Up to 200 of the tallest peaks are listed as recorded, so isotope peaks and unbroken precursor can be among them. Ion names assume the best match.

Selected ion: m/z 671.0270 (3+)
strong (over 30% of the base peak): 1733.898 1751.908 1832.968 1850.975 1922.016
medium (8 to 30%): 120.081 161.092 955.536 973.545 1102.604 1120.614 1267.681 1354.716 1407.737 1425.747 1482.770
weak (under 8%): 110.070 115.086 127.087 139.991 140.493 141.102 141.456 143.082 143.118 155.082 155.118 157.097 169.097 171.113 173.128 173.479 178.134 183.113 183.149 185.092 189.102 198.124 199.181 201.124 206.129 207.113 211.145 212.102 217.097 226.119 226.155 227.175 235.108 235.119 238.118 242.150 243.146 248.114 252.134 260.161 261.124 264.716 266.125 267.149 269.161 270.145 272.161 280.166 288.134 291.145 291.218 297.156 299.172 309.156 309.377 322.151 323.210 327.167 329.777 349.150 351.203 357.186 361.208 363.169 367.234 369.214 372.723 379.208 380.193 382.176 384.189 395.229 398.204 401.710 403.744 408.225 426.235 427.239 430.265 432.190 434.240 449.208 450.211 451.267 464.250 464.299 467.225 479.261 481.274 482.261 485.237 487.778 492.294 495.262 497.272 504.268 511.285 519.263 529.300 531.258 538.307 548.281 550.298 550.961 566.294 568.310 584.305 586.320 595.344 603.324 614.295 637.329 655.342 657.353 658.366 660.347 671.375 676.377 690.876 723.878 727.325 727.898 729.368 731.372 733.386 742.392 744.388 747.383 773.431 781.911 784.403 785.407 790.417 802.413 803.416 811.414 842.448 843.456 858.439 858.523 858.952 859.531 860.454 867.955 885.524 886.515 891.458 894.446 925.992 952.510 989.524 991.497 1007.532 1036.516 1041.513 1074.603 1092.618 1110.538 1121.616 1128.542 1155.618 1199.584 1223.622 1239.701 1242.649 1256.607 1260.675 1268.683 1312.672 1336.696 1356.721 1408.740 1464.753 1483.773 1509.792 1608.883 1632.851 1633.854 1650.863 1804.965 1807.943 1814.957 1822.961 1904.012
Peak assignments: 161.092: y2+, 260.161: y3+, 361.208: y4+, 529.300: y6+, 586.320: y7+, 657.353: y8+, 744.388: y9+, 891.458: y10+, 227.175: b2+, 492.294: b5+, 676.377: b7+, 773.431: b8+, 886.515: b9+, 973.545: b10+, 1120.614: b11+, 1267.681: b12+, 1354.716: b13+, 1425.747: b14+, 1482.770: b15+, 790.417: b16++, 1650.863: b17+, 1751.908: b18+, 1850.975: b19+, 925.992: b19++, 1922.016: b20+, 143.082: y2-H2O+, 242.150: y3-H2O+, 511.285: y6-H2O+, 568.310: y7-H2O+, 658.366: b7-H2O+, 955.536: b10-H2O+, 1102.604: b11-H2O+, 1336.696: b13-H2O+, 1407.737: b14-H2O+, 1464.753: b15-H2O+, 1632.851: b17-H2O+, 1733.898: b18-H2O+, 1832.968: b19-H2O+, 1904.012: b20-H2O+, 952.510: b20-H2O++, 199.181: a2+, 464.299: a5+, 858.523: a9+, 1092.618: a11+, 127.087: internal-GP-CO, 141.102: internal-PA-CO, 143.118: internal-LG-CO, 155.082: internal-GP, 157.097: internal-PS-CO, 169.097: internal-PA, 171.113: internal-LG, 173.128: internal-LS-CO, 183.113: internal-LS-H2O, 183.149: internal-PL-CO, 185.092: internal-PS, 201.124: internal-LS, 207.113: internal-SF-CO, 211.145: internal-PL, 217.097: internal-SF-H2O, 226.119: internal-AGP, 235.108: internal-SF, 235.119: internal-HP, 252.134: internal-PAT-H2O, 266.125: internal-GAH, 270.145: internal-PAT, 272.161: internal-ATV, 297.156: internal-AGPA, 322.151: internal-HPS, 327.167: internal-GPAT, 363.169: internal-FSAG, 369.214: internal-PATV, 379.208: internal-LGAH, 382.176: internal-SFF, 395.229: internal-PSPL, 482.261: internal-PSPLS, 495.262: internal-LSFF, 110.070: imm H, 120.081: imm F, 859.531: a9+ 13C, 1121.616: b11+ 13C, 1268.683: b12+ 13C, 1408.740: b14-H2O+ 13C, 1483.773: b15+ 13C, 1633.854: b17-H2O+ 13C
Possible identities:
- LLGAHPSPLSFFSAGPATVAA [high]
Molecular formula: C94H143N23O26
Mass error: +0.8 ppm
Bond coverage: 16 of 20
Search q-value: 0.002
From protein: Transmembrane protein 87A (TMEM87A, Q8NBN3)
Protein positions: 16-36
Species: Homo sapiens

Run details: The sample analysed here came from Homo sapiens. Recorded for this sample: run type: fraction series; strain: SK-N-MC expressing HLA-A*02:01; material: cells; health: Ewing sarcoma; treatment: untreated; extract: HLA class I peptides (bb7.2 immunoprecipitation); fraction: 2. Peptides analyzed as is, no protease digest. The spectra were recorded on Orbitrap Fusion.